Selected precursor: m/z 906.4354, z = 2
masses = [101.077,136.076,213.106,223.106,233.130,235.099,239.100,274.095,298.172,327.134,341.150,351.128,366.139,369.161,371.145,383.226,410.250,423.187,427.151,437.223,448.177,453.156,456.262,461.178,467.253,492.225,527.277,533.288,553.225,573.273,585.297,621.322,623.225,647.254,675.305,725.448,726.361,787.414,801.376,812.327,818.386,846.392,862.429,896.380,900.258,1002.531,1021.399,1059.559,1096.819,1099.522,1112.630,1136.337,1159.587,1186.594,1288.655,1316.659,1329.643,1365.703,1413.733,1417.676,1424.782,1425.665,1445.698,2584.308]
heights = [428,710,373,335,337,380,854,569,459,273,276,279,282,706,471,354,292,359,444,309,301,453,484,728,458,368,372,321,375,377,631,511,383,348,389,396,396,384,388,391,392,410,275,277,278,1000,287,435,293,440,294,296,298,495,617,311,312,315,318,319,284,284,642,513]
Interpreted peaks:
  239.100 y2 +YG
  448.177 b4
  675.305 b6 +AR
  1002.531 b9 +IIT
  1059.559 b10 +G
  1316.659 b12 +QE
  1445.698 b13 +E
  585.297 b11-H2O 2+
  235.099 a2
  1288.655 a12
  136.076 immonium Y
Leading candidate: DFQGARIITGQEEGAYG
Conf.: strong, 90%
Mods: none; Theoretical neutral mass: 1810.8486 Da; Precursor error: +4.2 ppm; Share of listed intensity explained: 24%; Bonds covered: 7 of 16; Protein match: Ectonucleoside triphosphate diphosphohydrolase 1 (ENTPD1, P49961); Protein's organism: Homo sapiens; Precursor neutral mass: 1810.856 Da

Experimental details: Origin (species): Homo sapiens. Sample details: run type: fraction series; strain: IHW09031; material: HLA-homozygous B lymphoblastoid cells; medium: RPMI with 15% fetal bovine serum and sodium pyruvate; extract: HLA-DQ-bound peptides (SPVL3 antibody affinity eluate); fraction: RP-HPLC fraction 20. Was there a digestion step? No, the peptides were measured without protease treatment. Instrument: TripleTOF 5600.